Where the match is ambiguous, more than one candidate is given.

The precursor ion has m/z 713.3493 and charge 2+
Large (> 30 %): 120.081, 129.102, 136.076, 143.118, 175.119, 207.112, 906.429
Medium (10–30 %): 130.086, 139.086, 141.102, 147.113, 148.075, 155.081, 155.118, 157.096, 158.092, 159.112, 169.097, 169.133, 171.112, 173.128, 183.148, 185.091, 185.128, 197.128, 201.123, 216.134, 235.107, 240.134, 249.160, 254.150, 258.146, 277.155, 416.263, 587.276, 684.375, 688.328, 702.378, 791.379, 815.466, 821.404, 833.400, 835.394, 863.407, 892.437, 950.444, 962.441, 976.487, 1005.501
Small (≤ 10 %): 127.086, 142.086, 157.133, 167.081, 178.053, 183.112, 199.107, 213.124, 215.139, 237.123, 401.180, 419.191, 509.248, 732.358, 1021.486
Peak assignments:
immonium Y	136.076
y1-NH3	158.092
a2	159.112
b2-H2O	169.097
y1	175.119
b3-H2O	240.134
b3	258.146
y7	791.379
y8	906.429
y9	1005.501
Rank 1: VSAYVDTTADLDR 0.90
Mods: none | Chemical formula: C60H96N16O24 | Calculated mass: 1424.6783 Da | Precursor mass error: +4.0 ppm | Cleavages seen: 5 of 12 | Protein match: Spermatogenesis-associated serine-rich protein 1 (SPATS1, Q496A3) | Organism: Homo sapiens | Order not shown by the fragments: V1-A3, T7-D12

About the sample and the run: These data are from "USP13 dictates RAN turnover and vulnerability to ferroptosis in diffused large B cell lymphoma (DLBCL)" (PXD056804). The sample derives from Homo sapiens. The study sought substrates of the deubiquitinase USP13, which is implicated in diffuse large B cell lymphoma. HEK293T cells were transfected with empty vector or a USP13 plasmid, and label-free LC-MS/MS was used to find proteins upregulated by USP13 overexpression and proteins co-immunoprecipitated with USP13. Two replicate runs per condition are included. Conditions of this sample: strain: HEK293T; material: cells; genotype: empty vector; medium: DMEM with 10% fetal bovine serum; time: 48 h after transfection. The peptides result from digestion with trypsin. Tandem mass spectra were obtained on Q Exactive by means of HCD fragmentation.